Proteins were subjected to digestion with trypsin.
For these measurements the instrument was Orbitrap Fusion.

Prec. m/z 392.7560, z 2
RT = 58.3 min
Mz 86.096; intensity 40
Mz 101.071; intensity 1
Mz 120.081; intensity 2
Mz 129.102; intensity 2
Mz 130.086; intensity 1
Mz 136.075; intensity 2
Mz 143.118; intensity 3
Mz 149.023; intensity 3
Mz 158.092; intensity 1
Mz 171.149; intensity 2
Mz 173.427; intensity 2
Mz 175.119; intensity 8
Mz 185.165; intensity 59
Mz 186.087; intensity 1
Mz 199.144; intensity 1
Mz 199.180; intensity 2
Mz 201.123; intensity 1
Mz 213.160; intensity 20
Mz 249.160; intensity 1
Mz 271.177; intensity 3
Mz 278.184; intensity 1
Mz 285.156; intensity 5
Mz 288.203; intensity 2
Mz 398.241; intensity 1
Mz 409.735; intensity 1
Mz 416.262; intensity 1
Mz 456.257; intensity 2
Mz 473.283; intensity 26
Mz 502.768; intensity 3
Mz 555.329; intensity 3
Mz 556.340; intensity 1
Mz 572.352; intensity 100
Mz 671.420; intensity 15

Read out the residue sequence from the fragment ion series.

In neutral form, the 2+ precursor at m/z 392.7560 has a mass of 783.497 Da.

y fragments, read from the C-terminus, starting with one water and one proton (19.018):
y1 175.119: +156.101 = R
y2 288.203: +113.084 = L/I
y3 416.262: +128.059 = Q
y4 473.283: +57.021 = G
y5 572.352: +99.069 = V
y6 671.420: +99.068 = V
How far from the last y ion to MH+? 113.08 = L/I

IVVGQIR is the matched peptide, and its calculated mass is 783.497 Da. Telling L from I takes more than these masses.

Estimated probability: 99%
Annotation:
175.119 y1
288.203 y2
416.262 y3
473.283 y4
572.352 y5
671.420 y6
213.160 b2
158.092 y1-17
271.177 y2-17
456.257 y4-17
555.329 y5-17
185.165 a2
171.149 internal VV-28
186.087 internal GQ
199.144 internal VV
285.156 internal VGQ
398.241 internal VGQI
86.096 L/I immonium
101.071 Q immonium